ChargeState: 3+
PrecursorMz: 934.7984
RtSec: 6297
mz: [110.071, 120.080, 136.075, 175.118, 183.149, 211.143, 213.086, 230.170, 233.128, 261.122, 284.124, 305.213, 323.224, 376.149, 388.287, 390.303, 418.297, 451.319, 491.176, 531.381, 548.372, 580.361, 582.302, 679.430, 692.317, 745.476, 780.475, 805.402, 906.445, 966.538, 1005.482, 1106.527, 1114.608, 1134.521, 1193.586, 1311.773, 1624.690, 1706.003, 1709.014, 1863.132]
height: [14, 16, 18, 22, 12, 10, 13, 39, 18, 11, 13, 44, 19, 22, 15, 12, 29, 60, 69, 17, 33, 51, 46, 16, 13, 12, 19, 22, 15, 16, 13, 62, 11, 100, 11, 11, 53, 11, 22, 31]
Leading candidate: RDFMAALEAEPYDDIVGETVEK[TMTpro] (confidence 0.90)
Calculated monoisotopic mass: 2801.3754 Da
Precursor mass error: -0.7 ppm
Intensity explained: 57%
Cleavages seen: 10 of 21
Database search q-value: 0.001
Observed mass: 2801.373 Da
Fragment annotation: 1134.521 (b10) | 491.176 (int(PYDD)) | 1106.527 (a10) | 451.319 (y1) | 1624.690 (b14) | 580.361 (y2) | 305.213 (whole tag) | 805.402 (b7) | 376.149 (int(PYD)) | 780.475 (y4) | 136.075 (Imm-Y) | 120.080 (Imm-F) | 679.430 (y3) | 966.538 (y6) | 692.317 (b6) | 1005.482 (b9)

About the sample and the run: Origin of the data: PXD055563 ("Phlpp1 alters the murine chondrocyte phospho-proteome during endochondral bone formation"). Source organism: Mus musculus. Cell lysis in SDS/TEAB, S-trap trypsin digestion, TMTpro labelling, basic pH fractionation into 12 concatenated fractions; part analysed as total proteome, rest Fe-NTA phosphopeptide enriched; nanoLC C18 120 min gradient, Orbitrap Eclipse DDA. Sample conditions: material: chondrocytes; extract: total protein (unenriched); fraction: 11. Protease: trypsin.